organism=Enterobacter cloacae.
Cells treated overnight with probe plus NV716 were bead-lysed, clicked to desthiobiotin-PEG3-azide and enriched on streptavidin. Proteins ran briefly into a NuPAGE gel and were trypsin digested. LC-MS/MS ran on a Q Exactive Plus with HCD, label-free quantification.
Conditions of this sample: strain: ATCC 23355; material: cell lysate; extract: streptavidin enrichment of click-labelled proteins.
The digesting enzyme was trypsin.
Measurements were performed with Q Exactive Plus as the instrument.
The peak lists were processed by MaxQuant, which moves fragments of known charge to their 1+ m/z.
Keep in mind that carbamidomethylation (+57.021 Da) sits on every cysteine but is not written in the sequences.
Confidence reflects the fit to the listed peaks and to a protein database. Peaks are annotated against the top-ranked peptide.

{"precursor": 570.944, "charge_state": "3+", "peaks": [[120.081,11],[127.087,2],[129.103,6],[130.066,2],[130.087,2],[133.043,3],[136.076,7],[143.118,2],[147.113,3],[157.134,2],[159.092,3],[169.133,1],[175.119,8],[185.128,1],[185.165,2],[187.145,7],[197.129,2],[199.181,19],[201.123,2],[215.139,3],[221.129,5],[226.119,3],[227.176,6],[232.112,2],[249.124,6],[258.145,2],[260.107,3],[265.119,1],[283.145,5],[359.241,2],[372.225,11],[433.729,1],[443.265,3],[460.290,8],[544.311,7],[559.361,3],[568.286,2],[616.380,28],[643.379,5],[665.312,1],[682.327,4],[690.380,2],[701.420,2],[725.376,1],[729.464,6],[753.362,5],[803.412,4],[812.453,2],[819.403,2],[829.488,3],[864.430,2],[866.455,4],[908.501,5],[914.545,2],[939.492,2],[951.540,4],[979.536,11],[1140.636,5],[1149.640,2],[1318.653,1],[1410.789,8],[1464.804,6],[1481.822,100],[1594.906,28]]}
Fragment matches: Imm-F 120.081 | y1-H2O 129.103 | y1-NH3 130.087 | Imm-C(cam) 133.043 | y1 147.113 | a2 221.129 | b2 249.124 | y2-NH3 258.145 | y3 372.225 | y4 443.265 | y5 544.311 | y6 643.379 | y12 2+ 682.327 | y7 803.412
What it could be: {"TFVCVETACVTAPQK": "firm"}
Calculated monoisotopic mass: 1709.8117 Da | Matched intensity: 17% | Cleavages seen: 8 of 14 | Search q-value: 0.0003 | Order not fixed by the main ion series: T1-F2, C4-A8, P13-Q14